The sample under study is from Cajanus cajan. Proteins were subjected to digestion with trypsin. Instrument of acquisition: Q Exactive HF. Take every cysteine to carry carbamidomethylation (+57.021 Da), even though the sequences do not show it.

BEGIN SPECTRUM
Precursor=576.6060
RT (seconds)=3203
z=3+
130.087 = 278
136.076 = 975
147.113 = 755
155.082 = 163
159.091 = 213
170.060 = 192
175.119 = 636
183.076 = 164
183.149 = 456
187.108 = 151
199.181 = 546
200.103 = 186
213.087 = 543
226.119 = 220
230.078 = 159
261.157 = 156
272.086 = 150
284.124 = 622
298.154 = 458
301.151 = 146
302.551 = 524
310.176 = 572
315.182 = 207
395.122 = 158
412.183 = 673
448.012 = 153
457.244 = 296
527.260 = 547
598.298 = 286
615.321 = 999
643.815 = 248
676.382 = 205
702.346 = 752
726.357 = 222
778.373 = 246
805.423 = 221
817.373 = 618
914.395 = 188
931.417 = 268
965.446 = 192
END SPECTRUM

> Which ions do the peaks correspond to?
- y1 +K, 147.113
- y2 +Y, 310.176
- y3 +F, 457.244
- y6 +SSA, 702.346
- y7 +D, 817.373
- y8 +N, 931.417
- b2 +KW, 315.182
- b4 +PD, 527.260
- b5 +A, 598.298
- b6 +Q, 726.357
- y1-NH3, 130.087
- y8-NH3, 914.395
- b2-NH3, 298.154
- AQ internal, 200.103
- PD internal, 213.087
- ND internal, 230.078
- PDA internal, 284.124
- PDAQ internal, 412.183
- imm(Y), 136.076
- imm(W), 159.091

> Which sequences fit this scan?
#1 KWPDAQANDSSAFYK (confidence 99%)

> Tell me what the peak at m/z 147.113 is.
The peak at m/z 147.113 comes from y1, that is, the last residue (K), charge 1+.

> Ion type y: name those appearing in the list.
y1, y2, y3, y6, y7 and y8.